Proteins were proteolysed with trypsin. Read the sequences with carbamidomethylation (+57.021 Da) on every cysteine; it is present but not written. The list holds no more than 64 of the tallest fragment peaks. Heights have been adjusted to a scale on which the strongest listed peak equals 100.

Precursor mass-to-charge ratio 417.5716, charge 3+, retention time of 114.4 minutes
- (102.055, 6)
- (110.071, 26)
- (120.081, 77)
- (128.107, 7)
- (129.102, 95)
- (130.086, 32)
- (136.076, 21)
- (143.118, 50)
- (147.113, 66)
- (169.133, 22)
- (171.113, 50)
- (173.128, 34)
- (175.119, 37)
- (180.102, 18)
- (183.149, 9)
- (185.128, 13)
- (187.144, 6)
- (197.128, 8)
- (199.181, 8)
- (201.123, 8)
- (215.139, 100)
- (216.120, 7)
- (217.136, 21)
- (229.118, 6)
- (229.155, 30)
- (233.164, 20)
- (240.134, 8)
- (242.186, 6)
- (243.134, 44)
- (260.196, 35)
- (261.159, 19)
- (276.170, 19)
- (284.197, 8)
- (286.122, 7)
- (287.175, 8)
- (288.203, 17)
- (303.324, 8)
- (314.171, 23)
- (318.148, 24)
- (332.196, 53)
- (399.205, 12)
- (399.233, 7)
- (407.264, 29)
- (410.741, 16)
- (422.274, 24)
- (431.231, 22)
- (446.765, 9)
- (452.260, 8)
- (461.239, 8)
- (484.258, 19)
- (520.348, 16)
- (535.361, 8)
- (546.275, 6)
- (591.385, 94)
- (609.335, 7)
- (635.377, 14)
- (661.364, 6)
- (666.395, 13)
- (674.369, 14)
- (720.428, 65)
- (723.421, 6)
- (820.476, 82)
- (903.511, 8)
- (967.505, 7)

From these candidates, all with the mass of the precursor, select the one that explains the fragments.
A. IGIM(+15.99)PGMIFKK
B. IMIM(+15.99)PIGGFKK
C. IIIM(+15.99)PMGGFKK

A, namely IGIM(+15.99)PGMIFKK. b and y ions matched to peaks: 12 for A, 2 for B and 2 for C.

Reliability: confident
Matched peaks:
120.081,F immonium
129.102,y(1)-18
130.086,y(1)-17
143.118,a(2)
147.113,y(1)
171.113,b(2)
284.197,b(3)
286.122,int. PGM
318.148,int. GIM(+15.99)
399.205,int. PGMI
410.741,y(7)(2+)
422.274,y(3)
431.231,b(4)
452.260,y(8)-64(2+)
484.258,y(8)(2+)
535.361,y(4)
546.275,int. PGMIF
666.395,y(5)
674.369,int. PGMIFK
723.421,y(6)
820.476,y(7)
903.511,y(8)-64
967.505,y(8)